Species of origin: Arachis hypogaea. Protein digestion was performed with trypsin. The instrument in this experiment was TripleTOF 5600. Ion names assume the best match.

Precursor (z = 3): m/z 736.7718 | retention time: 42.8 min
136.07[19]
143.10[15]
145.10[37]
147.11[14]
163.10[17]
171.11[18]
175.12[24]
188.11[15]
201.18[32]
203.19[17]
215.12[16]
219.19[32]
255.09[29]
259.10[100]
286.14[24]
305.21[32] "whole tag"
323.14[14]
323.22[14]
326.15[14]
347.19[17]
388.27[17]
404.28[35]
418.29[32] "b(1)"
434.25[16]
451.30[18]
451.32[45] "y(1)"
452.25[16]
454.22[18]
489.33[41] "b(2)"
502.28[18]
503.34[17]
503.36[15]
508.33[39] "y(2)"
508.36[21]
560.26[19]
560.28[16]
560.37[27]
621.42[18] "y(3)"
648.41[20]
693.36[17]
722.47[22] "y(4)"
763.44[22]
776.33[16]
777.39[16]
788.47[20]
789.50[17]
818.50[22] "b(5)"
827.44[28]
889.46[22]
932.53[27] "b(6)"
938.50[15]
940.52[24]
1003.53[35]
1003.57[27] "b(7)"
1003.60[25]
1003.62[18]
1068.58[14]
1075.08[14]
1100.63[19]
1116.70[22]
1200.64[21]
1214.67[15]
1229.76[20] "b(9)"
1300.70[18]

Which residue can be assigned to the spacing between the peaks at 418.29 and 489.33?
The gap comes to 71.04. The residue that fits is alanine (A), residue mass 71.04.

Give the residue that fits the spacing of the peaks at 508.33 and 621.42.
The two peaks differ by 113.09; this matches leucine or isoleucine (L/I), residue mass 113.08.

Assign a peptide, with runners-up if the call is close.
[+304.2054]-IALTDNAIIEQTLGK[+304.2054]
Reliability: 0.99
Lower-ranked matches: none

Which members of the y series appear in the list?
y1, y2, y3 and y4.

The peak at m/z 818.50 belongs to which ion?
The annotation at m/z 818.50 is b(5), which stands for the first 5 residues (IALTD), charge 1+.

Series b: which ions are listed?
b1, b2, b5, b6, b7 and b9.

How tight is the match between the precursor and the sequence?
The theoretical m/z is 736.7735, which gives an error of -2.3 ppm.